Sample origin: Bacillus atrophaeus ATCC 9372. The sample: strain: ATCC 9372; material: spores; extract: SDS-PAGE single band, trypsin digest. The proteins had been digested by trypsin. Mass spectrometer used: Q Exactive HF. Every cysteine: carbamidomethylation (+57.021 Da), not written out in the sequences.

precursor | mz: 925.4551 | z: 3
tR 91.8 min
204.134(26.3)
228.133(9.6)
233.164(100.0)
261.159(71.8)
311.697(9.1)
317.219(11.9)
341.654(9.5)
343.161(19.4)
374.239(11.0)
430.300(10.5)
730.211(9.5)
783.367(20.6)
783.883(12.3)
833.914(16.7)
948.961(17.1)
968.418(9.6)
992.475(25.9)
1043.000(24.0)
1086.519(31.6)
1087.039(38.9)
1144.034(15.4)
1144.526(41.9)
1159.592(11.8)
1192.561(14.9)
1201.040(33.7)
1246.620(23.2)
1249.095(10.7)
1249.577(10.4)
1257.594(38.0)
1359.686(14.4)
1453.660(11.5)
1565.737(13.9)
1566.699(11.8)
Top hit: FILNDSTSTESGYISNENRTDLIGK
Probability correct: 99%
PTMs: none | Monoisotopic mass: 2773.3406 Da | Error: +1.0 ppm | Matched intensity: 73% | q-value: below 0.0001 | From protein: Membrane bound hydrolase (BATR1942_11005, A0ABM5LZ18) | Position in protein: 363-387 | Observed mass: 2773.343 Da | Stretches of unproven order: F1-I2, T9-E10, S11-Y13, N16-D21, G24-K25
Peak labels:
204.134(26.3) = y2
228.133(9.6) = int(LN)
233.164(100.0) = a2
261.159(71.8) = b2
311.697(9.1) = none
317.219(11.9) = y3
341.654(9.5) = none
343.161(19.4) = int(LND)
374.239(11.0) = b3
430.300(10.5) = y4
730.211(9.5) = none
783.367(20.6) = none
783.883(12.3) = none
833.914(16.7) = y15²⁺
948.961(17.1) = y17²⁺
968.418(9.6) = none
992.475(25.9) = y18²⁺
1043.000(24.0) = y19²⁺
1086.519(31.6) = y20²⁺
1087.039(38.9) = none
1144.034(15.4) = y21²⁺
1144.526(41.9) = none
1159.592(11.8) = y10
1192.561(14.9) = y22-NH3²⁺
1201.040(33.7) = y22²⁺
1246.620(23.2) = y11
1249.095(10.7) = y23-NH3²⁺
1249.577(10.4) = none
1257.594(38.0) = y23²⁺
1359.686(14.4) = y12
1453.660(11.5) = none
1565.737(13.9) = none
1566.699(11.8) = none